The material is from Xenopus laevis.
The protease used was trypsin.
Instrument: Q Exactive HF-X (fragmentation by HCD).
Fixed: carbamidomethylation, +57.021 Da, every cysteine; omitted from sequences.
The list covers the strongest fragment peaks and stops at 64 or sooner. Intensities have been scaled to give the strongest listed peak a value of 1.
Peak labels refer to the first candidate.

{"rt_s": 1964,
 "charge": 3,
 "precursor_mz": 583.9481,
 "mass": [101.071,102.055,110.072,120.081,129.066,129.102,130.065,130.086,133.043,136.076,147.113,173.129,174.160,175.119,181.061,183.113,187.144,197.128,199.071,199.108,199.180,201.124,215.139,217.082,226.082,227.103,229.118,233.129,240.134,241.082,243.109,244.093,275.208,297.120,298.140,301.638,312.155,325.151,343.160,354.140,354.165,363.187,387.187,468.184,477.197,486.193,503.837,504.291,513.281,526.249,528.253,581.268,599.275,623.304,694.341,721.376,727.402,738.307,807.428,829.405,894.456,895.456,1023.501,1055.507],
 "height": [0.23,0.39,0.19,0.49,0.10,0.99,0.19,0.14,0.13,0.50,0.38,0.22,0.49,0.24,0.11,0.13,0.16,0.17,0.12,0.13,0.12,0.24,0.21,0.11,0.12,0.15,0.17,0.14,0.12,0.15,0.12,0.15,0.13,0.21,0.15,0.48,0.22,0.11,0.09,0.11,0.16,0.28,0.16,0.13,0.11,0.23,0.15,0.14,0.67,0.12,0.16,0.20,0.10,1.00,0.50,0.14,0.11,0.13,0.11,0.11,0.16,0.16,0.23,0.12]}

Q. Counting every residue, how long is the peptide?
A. Residue count: 16.

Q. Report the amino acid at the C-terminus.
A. Residue: lysine (K).

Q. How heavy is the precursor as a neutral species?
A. Taking the proton mass 1.00728 off the m/z and then multiplying by 3 gives 1748.822 Da.

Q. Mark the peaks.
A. 101.071 immonium Q, 102.055 a1, 129.102 y1-H2O, 130.086 y1-NH3, 136.076 immonium Y, 147.113 y1, 226.082 b2-H2O, 243.109 int(NAG), 244.093 b2, 297.120 b3-H2O, 312.155 y5++, 354.140 b4-H2O, 363.187 y3, 468.184 b5-H2O, 477.197 int(PYSE), 486.193 b5, 526.249 y4, 581.268 b6-H2O, 599.275 b6, 623.304 y5, 694.341 y6, 807.428 y7, 894.456 y8, 895.456 y8 isotope, 1023.501 y9

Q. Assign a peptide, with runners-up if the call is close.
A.
* ENAGNLQESLAPYSEK | 99%

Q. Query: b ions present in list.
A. b2, b5 and b6.

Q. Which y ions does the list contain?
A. y1, y3, y4, y5, y6, y7, y8 and y9.

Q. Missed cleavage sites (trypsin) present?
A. It has none.

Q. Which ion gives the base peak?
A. You are looking at y5 at m/z 623.304, which corresponds to the last 5 residues (PYSEK), charge 1+.